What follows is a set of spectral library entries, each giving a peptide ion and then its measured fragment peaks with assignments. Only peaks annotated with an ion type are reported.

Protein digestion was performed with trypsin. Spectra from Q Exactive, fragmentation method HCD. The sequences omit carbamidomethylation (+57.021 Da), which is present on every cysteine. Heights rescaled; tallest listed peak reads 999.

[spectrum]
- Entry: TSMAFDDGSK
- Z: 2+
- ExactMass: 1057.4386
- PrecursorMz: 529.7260
         m/z    INTENSITY        label
    104.0529          999       imm. M
    120.0804          241       imm. F
    129.1020          247       y1-H2O
    130.0862           98       y1-NH3
    145.0607           72      int(GS)
    147.1126          193           y1
    161.0916          817           a2
    171.0767          128       b2-H2O
    175.0901          163   int(MA-CO)
    189.0864          485           b2
    191.0849          175   int(SM-CO)
    203.0847          106      int(MA)
    219.0805           90      int(SM)
    234.1441          111           y2
    290.1169           75     int(SMA)
    291.1651          570           y3
    302.1163          244       b3-H2O
    320.1291           99           b3
    406.1918          441           y4
    503.2089           90       y5-H2O
    521.2186          222           y5
    668.2865          444           y6
    739.3229          679           y7
    870.3569          239           y8
Certainty: secure, 99%

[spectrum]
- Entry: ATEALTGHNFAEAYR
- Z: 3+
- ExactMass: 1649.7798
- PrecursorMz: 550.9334
         m/z    INTENSITY        label
    102.0547          548       imm. E
    110.0708          974       imm. H
    120.0801          455       imm. F
    136.0750          405       imm. Y
    145.0962          987           a2
    155.0803          842       b2-H2O
    173.0909          999           b2
    175.1178          705           y1
    195.0866          415      int(GH)
    201.0856          489      int(EA)
    203.1015          232   int(TE-CO)
    219.1120          310      int(FA)
    231.0956          392      int(TE)
    284.1231          393       b3-H2O
    409.2162          485           y3
    504.2351          504         y8++
    532.7469          405         y9++
    538.2568          323           y4
    583.2667          457        y10++
    609.2941          506           y5
    675.3257          305        y12++
    756.3597          570           y6
    781.3624          379    y14-H2O++
    870.4041          992           y7
   1064.4900          263           y9
Certainty: secure, 99%

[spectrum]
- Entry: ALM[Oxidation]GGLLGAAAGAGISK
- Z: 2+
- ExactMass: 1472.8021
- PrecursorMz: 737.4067
         m/z    INTENSITY        label
    129.1021          174       y1-H2O
    147.1124          126           y1
    157.1326          321           a2
    185.1277          326           b2
    205.0633          474 int(M[Oxidation]G)
    216.1337           95       y2-H2O
    234.1438          334           y2
    261.1269           89 int(LM[Oxidation])
    262.0852          408 int(M[Oxidation]GG)
    268.1654          118     b3-CH4SO
    299.1717          111    int(GAGI)
    332.1631          153           b3
    375.1674          273 int(LM[Oxidation]GG)
    382.2076          157     b5-CH4SO
    404.2477          311           y4
    446.2051          249           b5
    475.2867          162           y5
    495.2895          286     b6-CH4SO
    531.2964          232           a6
    532.3056          455           y6
    559.2890          213           b6
    603.3427          264           y7
    608.3721           98     b7-CH4SO
    674.3763          336           y8
    745.4185          200           y9
    802.4379          999          y10
    915.5235          558          y11
   1142.6539          208          y14
Certainty: secure, 99%

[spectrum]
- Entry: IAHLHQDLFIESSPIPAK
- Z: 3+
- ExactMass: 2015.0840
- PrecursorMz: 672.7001
         m/z    INTENSITY        label
    110.0712          298       imm. H
    120.0806          619       imm. F
    129.1021          261       y1-H2O
    130.0859          175       y1-NH3
    141.1016          124   int(PA-CO)
    147.1125          333           y1
    157.1328          100           a2
    169.0967          142      int(PA)
    185.1287           95           b2
    200.1390          142       y2-H2O
    215.1390           85   int(IE-CO)
    218.1498          115           y2
    243.1342           75      int(IE)
    266.1242          123      int(HQ)
    315.2017          999           y3
    322.1861          117           b3
    408.2108          554         b7++
    464.7526          326         b8++
    525.3395          101           y5
    538.2866          189         b9++
    815.4205          156           b7
    828.4434          245           y8
    928.4966          164           b8
    941.5266          110           y9
   1075.5691          134           b9
Certainty: secure, 99%